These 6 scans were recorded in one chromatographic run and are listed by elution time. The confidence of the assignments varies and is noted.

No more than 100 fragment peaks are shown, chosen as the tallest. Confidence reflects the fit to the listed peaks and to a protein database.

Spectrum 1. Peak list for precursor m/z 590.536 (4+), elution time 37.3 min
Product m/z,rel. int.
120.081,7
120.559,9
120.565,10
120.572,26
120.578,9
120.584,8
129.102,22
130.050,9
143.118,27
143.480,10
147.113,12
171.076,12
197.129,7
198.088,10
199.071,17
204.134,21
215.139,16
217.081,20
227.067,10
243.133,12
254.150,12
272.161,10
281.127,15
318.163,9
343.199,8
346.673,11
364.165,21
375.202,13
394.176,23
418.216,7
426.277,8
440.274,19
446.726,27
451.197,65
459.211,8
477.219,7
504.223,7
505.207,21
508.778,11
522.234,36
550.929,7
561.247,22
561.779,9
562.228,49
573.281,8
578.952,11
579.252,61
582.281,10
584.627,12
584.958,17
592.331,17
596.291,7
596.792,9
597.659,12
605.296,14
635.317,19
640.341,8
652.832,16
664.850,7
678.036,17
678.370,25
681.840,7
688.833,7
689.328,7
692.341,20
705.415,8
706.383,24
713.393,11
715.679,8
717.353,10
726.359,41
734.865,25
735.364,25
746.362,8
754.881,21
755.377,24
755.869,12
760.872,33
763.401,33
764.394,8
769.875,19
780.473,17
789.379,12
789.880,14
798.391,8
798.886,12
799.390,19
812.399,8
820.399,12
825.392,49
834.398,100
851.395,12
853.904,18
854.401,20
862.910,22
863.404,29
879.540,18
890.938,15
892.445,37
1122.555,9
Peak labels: 147.11 [y1], 394.18 [y3], 522.23 [y4], 635.32 [y5], 318.16 [y5++], 851.40 [y7], 272.16 [b3], 343.20 [b4], 1122.56 [b11], 561.78 [b11++], 605.30 [b12++], 754.88 [b14++], 798.39 [b15++], 862.91 [b16++], 129.10 [y1-H2O], 504.22 [y4-H2O], 505.21 [y4-NH3], 254.15 [b3-H2O], 596.29 [b12-H2O++], 652.83 [b13-H2O++], 789.38 [b15-H2O++], 789.88 [b15-NH3++], 853.90 [b16-H2O++], 854.40 [b16-NH3++], 596.79 [b12-H2O++ iso1], 755.38 [b14++ iso1], 798.89 [b15++ iso1], 799.39 [b15++ iso2], 863.40 [b16++ iso1]
Likeliest peptide: GTIANDKGEHVSIE(+57.02)SEIQSC(+57.02)K
Match confidence: 0.45
Close rivals: GTIANDKGEHVSIESEIQSC(+57.02)K(+57.02) - 0.15; GTIANDKGEHVSIESE(+57.02)IQSC(+57.02)K - 0.05

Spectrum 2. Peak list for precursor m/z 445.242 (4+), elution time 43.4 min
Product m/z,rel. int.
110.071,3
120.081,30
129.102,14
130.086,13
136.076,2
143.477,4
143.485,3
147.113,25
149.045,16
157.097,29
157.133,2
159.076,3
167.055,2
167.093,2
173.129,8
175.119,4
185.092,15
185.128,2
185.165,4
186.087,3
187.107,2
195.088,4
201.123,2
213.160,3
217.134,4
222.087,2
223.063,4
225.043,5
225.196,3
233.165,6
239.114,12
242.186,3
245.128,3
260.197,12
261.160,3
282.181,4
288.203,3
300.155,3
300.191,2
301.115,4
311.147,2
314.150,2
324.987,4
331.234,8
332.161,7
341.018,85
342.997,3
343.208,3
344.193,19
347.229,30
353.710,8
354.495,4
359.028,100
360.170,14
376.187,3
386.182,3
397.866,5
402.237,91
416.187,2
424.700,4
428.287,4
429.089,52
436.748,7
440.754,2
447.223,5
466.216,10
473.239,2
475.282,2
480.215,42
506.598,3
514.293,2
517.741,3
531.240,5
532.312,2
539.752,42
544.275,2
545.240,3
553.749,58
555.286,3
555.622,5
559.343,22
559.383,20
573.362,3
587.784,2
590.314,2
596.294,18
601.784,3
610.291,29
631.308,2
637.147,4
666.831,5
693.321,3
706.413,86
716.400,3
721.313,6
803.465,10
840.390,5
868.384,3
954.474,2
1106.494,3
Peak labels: 147.11 [y1], 260.20 [y2], 347.23 [y3], 559.38 [y5], 239.11 [b2], 386.18 [b3], 416.19 [b6++], 480.22 [b7++], 1106.49 [b8], 553.75 [b8++], 610.29 [b9++], 666.83 [b10++], 129.10 [y1-H2O], 130.09 [y1-NH3], 242.19 [y2-H2O], 428.29 [y4-H2O], 545.24 [b8-NH3++], 601.78 [b9-NH3++], 282.18 [IVS-H2O internal], 300.19 [IVS internal], 110.07 [imm(H)], 120.08 [imm(F)]
Likeliest peptide: THFHH(+57.02)NQFIIVSLK
Match confidence: 0.35
Close rivals: THFH(+57.02)HNQFIIVSLK - 0.35

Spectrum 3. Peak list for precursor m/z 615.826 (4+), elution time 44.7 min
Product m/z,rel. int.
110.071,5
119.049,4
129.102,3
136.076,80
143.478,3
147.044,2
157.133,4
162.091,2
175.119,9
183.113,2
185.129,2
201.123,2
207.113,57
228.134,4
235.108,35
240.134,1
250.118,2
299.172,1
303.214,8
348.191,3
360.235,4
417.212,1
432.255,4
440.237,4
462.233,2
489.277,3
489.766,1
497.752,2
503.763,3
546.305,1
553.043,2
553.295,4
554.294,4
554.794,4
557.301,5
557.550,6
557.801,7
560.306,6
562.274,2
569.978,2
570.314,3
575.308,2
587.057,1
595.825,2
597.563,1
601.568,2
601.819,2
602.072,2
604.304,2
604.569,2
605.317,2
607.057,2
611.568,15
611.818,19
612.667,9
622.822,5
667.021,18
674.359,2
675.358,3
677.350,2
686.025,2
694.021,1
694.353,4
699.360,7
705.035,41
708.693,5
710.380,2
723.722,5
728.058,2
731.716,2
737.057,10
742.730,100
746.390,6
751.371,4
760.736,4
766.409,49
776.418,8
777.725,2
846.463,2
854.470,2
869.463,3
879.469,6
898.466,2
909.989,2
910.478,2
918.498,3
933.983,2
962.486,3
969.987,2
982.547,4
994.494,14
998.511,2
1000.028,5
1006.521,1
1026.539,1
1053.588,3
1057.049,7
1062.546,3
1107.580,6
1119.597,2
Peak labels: 175.12 [y1], 360.24 [y2], 489.28 [y3], 604.30 [y4], 751.37 [y5], 879.47 [y6], 440.24 [y6++], 994.49 [y7], 497.75 [y7++], 1107.58 [y8], 554.29 [y8++], 622.82 [y9++], 776.42 [y12++], 854.47 [y13++], 569.98 [y13+++], 918.50 [y14++], 612.67 [y14+++], 1000.03 [y15++], 667.02 [y15+++], 1057.05 [y16++], 705.04 [y16+++], 742.73 [y17+++], 557.30 [y17++++], 766.41 [y18+++], 235.11 [b2], 348.19 [b3], 462.23 [b4], 503.76 [b8++], 677.35 [b11++], 909.99 [y14-NH3++], 207.11 [a2], 611.57 [precursor-NH3++++], 157.13 [AL-CO internal], 185.13 [AL internal], 228.13 [LN internal], 299.17 [ALN internal], 562.27 [NYQR internal], 110.07 [imm(H)], 136.08 [imm(Y)], 554.79 [y8++ iso1], 557.55 [y17++++ iso1], 557.80 [y17++++ iso2], 570.31 [y13+++ iso1], 611.82 [precursor-NH3++++ iso1]
Likeliest peptide: YALNYQRPPLHIDKFDEK(+57.02)R
Match confidence: 0.35
Close rivals: YALNYQRPPLHIDKFD(+57.02)EKR - 0.25; YALNYQRPPLHIDKFDE(+57.02)KR - 0.15

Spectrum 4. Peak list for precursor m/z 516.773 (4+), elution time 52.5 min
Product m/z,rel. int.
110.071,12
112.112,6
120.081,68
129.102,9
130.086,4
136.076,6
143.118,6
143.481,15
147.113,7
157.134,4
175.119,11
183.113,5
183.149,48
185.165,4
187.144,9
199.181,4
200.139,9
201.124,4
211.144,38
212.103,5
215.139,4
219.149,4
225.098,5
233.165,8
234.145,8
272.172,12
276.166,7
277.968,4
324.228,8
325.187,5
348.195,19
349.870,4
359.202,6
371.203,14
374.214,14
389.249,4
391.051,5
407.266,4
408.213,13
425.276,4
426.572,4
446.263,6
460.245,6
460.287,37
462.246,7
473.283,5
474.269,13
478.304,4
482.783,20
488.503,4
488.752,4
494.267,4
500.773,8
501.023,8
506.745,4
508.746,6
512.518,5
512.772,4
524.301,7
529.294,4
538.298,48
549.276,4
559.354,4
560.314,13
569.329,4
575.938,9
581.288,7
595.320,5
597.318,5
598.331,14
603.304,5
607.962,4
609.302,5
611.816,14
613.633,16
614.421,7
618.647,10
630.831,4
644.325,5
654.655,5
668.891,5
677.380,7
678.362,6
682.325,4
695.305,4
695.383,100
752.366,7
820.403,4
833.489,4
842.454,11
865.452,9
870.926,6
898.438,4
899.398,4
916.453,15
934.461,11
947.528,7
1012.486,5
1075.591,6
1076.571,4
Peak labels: 147.11 [y1], 234.15 [y2], 371.20 [y3], 598.33 [y5], 695.38 [y6], 348.20 [y6++], 842.45 [y7], 820.40 [y14++], 870.93 [y15++], 618.65 [y16+++], 211.14 [b2], 324.23 [b3], 425.28 [b4], 833.49 [b8], 947.53 [b9], 474.27 [b9++], 1075.59 [b10], 538.30 [b10++], 611.82 [b11++], 129.10 [y1-H2O], 130.09 [y1-NH3], 678.36 [y6-NH3], 407.27 [b4-H2O], 478.30 [b5-H2O], 529.29 [b10-H2O++], 603.30 [b11-NH3++], 112.11 [a1], 183.15 [a2], 500.77 [precursor-CH4SO++++], 512.52 [precursor-NH3++++], 187.14 [LT-CO internal], 212.10 [PN internal], 215.14 [LT internal], 225.10 [SH internal], 325.19 [PNI internal], 462.25 [PNIH internal], 549.28 [PNIHS internal], 110.07 [imm(H)], 120.08 [imm(F)], 501.02 [precursor-CH4SO++++ iso1], 512.77 [precursor-NH3++++ iso1]
Likeliest peptide: (+26.02)-LALTASHINQM(+15.99)FPNIHSK
Match confidence: 0.75
Close rivals: none close

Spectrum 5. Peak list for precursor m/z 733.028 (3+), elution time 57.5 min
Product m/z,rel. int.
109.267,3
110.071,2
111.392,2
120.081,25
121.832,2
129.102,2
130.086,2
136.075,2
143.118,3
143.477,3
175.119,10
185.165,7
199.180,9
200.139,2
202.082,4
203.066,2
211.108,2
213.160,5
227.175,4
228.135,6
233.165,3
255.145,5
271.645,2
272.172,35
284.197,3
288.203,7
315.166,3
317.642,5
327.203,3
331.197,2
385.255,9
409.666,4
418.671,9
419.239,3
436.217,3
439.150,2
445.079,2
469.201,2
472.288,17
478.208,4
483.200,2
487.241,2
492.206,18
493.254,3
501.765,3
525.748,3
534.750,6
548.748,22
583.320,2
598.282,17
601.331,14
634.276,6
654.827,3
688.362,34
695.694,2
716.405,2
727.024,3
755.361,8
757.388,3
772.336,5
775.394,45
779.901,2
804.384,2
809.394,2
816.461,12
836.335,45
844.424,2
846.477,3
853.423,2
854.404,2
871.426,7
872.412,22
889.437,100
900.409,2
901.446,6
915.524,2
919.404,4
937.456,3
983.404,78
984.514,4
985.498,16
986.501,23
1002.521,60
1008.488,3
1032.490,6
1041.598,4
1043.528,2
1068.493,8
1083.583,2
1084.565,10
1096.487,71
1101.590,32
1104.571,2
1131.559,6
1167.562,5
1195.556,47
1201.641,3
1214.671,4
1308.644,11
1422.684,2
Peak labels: 175.12 [y1], 272.17 [y2], 385.26 [y3], 472.29 [y4], 601.33 [y5], 688.36 [y6], 775.39 [y7], 889.44 [y8], 1002.52 [y9], 501.77 [y9++], 1101.59 [y10], 1214.67 [y11], 487.24 [b3], 634.28 [b4], 317.64 [b4++], 836.34 [b6], 418.67 [b6++], 983.40 [b7], 492.21 [b7++], 1096.49 [b8], 548.75 [b8++], 1195.56 [b9], 598.28 [b9++], 1308.64 [b10], 654.83 [b10++], 1422.68 [b11], 755.36 [b12++], 255.15 [y2-NH3], 228.14 [y4-NH3++], 583.32 [y5-H2O], 757.39 [y7-H2O], 871.43 [y8-H2O], 872.41 [y8-NH3], 436.22 [y8-H2O++], 984.51 [y9-H2O], 985.50 [y9-NH3], 493.25 [y9-NH3++], 1083.58 [y10-H2O], 1084.57 [y10-NH3], 772.34 [b6-CH4SO], 409.67 [b6-H2O++], 919.40 [b7-CH4SO], 483.20 [b7-H2O++], 1032.49 [b8-CH4SO], 1131.56 [b9-CH4SO], 1068.49 [a8], 1167.56 [a9], 727.02 [precursor-H2O+++], 185.17 [IV-CO internal], 202.08 [NS internal], 203.07 [SD internal], 213.16 [IV internal], 315.17 [LNS internal], 327.20 [VLN internal], 120.08 [imm(F)]
Likeliest peptide: (+57.02)-RSWM(+15.99)SDFIVLNSSESLPR
Match confidence: 0.45
Close rivals: none close

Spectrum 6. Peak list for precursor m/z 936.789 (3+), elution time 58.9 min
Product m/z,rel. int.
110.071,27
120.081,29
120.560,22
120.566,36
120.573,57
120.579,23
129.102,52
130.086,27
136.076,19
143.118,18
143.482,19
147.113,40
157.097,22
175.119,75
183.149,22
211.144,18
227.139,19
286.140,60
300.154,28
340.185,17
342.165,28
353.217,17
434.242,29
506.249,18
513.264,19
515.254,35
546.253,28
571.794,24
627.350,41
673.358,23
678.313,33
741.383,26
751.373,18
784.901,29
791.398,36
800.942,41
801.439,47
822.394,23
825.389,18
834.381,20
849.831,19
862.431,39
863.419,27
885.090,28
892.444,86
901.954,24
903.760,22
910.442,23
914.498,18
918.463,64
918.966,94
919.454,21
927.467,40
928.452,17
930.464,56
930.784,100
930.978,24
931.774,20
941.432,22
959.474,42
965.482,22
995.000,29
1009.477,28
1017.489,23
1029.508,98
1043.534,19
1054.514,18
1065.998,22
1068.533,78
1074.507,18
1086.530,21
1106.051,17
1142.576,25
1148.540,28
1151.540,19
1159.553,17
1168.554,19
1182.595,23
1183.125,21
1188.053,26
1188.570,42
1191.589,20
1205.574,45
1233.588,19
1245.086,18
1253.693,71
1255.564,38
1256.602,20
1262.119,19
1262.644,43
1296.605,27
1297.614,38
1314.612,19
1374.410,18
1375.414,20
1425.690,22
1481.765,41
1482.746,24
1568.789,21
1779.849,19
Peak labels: none made
Likeliest peptide: unidentified

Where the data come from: Biological source: Caenorhabditis elegans. The study asks how the C. elegans dosage compensation condensin IDC is recruited to the X chromosomes and identifies SDC-3 as an adaptor binding the DPY-27 elbow. Purified recombinant condensin IDC subcomplexes and SDC-3 fragments were cross-linked with BS3 and analysed by cross-linking mass spectrometry to support cryo-EM structural modelling. Recombinant proteins cross-linked with 0.5 mM BS3, cross-linked bands excised from SDS-PAGE, in-gel trypsin digest; Vanquish Neo with 50 cm µPAC Neo column, 60 min gradient; Orbitrap Ascend DDA, stepped HCD. Recorded for this sample: treatment: BS3 cross-linking; dose: 0.5 mM BS3; extract: in-gel trypsin digest of cross-linked bands. The proteins were cleaved with trypsin. Instrument: Orbitrap Ascend.